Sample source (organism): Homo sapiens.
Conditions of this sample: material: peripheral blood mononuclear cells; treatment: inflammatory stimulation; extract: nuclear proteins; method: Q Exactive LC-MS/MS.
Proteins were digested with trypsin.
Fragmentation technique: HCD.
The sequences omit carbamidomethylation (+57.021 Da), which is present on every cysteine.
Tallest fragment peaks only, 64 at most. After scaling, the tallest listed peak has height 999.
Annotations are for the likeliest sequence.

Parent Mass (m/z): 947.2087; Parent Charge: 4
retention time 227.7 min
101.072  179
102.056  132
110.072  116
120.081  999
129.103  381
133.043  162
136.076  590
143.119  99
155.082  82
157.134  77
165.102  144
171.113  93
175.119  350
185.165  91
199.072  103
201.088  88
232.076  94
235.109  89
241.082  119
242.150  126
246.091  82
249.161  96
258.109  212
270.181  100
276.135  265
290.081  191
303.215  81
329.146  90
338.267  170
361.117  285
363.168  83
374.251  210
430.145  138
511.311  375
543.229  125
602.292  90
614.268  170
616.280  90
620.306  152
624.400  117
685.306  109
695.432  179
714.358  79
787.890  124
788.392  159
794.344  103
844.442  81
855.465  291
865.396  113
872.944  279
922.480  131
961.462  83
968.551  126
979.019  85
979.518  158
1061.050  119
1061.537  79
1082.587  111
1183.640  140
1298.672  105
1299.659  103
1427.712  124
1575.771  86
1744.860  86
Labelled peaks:
Q immonium 101.072
E immonium 102.056
H immonium 110.072
F immonium 120.081
C(cam) immonium 133.043
Y immonium 136.076
int. AV-CO 143.119
int. AV 171.113
y1 175.119
int. EA 201.088
int. AC 232.076
int. AY 235.109
int. LQ 242.150
int. QE 258.109
int. LVG 270.181
int. CE 290.081
y2 303.215
int. QEA 329.146
int. EAC 361.117
y3 374.251
y4 511.311
y5 624.400
y6 695.432
y12^2 714.358
y13^2 787.890
y13^2 iso1 788.392
b7 794.344
y14^2 844.442
y7 855.465
b8 865.396
y15^2 872.944
y16^2 922.480
y8 968.551
y17^2 979.019
y17^2 iso1 979.518
y9 1082.587
y10 1183.640
y11 1298.672
y12 1427.712
y15 1744.860
Peptide: (carb)-FQSSAVMALQEACEAYLVGLFEDTNLCAIHAKR, very strong
Mods: carbamylation on the N-terminus; Molecular formula: C164H257N45O52S3; Monoisotopic mass: 3784.8011 Da; Mass error: +1.2 ppm; Backbone bonds with an ion: 19 of 32; Protein's organism: Homo sapiens; Neutral mass: 3784.806 Da; Stretches of unproven order: F1-M7, L9-Y16